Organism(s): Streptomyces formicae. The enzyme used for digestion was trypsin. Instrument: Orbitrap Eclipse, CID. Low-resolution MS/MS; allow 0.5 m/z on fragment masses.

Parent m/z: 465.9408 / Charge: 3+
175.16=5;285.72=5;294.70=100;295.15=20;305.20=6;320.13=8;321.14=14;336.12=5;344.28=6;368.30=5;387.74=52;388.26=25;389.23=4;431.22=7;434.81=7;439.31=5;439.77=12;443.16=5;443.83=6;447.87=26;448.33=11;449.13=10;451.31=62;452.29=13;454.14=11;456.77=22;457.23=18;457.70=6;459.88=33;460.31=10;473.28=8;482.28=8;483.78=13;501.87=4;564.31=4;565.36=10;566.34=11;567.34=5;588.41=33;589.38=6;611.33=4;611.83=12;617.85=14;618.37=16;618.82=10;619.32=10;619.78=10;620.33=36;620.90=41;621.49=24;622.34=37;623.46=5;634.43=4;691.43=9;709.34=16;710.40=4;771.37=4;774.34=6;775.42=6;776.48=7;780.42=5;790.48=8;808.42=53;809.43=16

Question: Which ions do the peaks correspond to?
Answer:
- y1 +K(+304.21), 451.31
- y2 +H, 588.41
- y2 2+, 294.70
- y3 2+ +V, 344.28
- y4 2+ +S, 387.74
- b3 +(+304.21)-TTD, 622.34
- b4 +S, 709.34
- b5 +V, 808.42
- b6 2+ +H, 473.28
- p-H2O 3+, 459.88
- y1 M+1, 452.29
- y2 M+1, 589.38
- b3 M+1, 623.46
- b4 M+1, 710.40
- b5 M+1, 809.43

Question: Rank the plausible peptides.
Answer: (+304.21)-TTDSVHK(+304.21)
Assignment confidence: 0.98
Close rivals: nothing close

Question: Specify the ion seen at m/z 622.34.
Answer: m/z 622.34 is b3: the first 3 residues (TTD), charge 1+.

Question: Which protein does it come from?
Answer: Arginine biosynthesis bifunctional protein ArgJ (argJ, A0A291Q4D9), residues 147 to 153.

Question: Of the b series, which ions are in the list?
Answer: b3, b4, b5 and b6.

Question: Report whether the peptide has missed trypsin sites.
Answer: Zero.